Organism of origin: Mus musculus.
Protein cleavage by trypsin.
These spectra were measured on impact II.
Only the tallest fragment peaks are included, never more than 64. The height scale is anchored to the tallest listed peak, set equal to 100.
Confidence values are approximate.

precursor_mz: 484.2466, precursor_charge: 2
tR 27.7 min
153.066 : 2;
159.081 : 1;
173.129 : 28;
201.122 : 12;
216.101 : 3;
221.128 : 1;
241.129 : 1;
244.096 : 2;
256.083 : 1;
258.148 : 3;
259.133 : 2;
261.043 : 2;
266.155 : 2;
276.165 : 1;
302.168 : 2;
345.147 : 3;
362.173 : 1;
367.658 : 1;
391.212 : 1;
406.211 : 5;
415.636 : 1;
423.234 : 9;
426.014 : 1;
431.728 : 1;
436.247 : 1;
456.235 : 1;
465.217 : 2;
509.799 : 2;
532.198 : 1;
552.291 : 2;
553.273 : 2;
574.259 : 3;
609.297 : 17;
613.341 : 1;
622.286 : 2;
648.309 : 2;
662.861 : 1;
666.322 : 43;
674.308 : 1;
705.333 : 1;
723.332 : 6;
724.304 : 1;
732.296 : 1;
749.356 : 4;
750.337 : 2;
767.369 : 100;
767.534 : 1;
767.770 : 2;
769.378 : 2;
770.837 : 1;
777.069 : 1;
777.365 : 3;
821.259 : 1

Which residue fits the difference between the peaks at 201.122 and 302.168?
Taking the difference yields 101.046, in agreement with threonine (T), residue mass 101.048.

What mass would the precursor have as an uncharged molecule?
966.479 Da, calculated as (m/z − 1.00728) × 2.

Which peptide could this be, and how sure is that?
1. SITGGEFTR: firm, 99%

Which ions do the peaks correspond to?
767.369 is y7 | 666.322 is y6 | 173.129 is a2 | 609.297 is y5 | 201.122 is b2 | 423.234 is y3 | 406.211 is y3-NH3 | 749.356 is y7-H2O | 750.337 is y7-NH3 | 648.309 is y6-H2O | 302.168 is b3 | 276.165 is y2 | 431.728 is y8-H2O²⁺ | 674.308 is b7-H2O